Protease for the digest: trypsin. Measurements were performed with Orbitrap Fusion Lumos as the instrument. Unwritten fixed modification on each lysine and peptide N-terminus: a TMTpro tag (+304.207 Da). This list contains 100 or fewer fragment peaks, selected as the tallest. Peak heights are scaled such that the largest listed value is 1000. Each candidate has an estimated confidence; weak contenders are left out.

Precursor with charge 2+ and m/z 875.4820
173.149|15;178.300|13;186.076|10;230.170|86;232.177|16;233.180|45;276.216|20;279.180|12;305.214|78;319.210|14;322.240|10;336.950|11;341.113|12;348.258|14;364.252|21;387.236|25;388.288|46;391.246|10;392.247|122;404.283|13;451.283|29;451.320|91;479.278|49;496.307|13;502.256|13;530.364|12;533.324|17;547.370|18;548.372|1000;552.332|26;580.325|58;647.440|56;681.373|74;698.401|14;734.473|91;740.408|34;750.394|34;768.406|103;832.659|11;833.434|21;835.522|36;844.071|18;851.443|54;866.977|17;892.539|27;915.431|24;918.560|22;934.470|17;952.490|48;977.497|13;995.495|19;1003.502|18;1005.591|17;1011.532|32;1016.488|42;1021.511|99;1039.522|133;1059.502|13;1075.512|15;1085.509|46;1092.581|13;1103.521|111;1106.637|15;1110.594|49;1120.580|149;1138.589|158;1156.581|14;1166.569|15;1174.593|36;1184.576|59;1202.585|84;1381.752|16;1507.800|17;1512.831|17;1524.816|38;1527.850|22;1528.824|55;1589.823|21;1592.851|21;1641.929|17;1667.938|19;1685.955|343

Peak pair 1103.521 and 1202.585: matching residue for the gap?
Peak-to-peak difference 99.064; matches valine (V), residue mass 99.068.

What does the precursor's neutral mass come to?
1748.949 Da. Working: subtract the proton mass 1.00728 from the m/z, then multiply by 2.

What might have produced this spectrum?
SSTTSM[Oxidation]TSVPK
Est. probability: 0.99
Other possibilities: none found

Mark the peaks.
305.21: intact tag
364.25: a1
392.25: b1
451.28: a2
451.32: y1
479.28: b2
530.36: y2-H2O
548.37: y2
552.33: a3
580.33: b3
647.44: y3
681.37: b4
734.47: y4
740.41: a5
750.39: b5-H2O
768.41: b5
835.52: y5
851.44: b6-CH4SO
918.56: y6-CH4SO
952.49: b7-CH4SO
1005.59: y7-CH4SO
1016.49: b7
1039.52: b8-CH4SO
1085.51: b8-H2O
1103.52: b8
1106.64: y8-CH4SO
1138.59: b9-CH4SO
1174.59: a9
1184.58: b9-H2O
1202.59: b9

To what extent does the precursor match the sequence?
Using the theoretical m/z of 875.4810, one obtains an error of +1.1 ppm.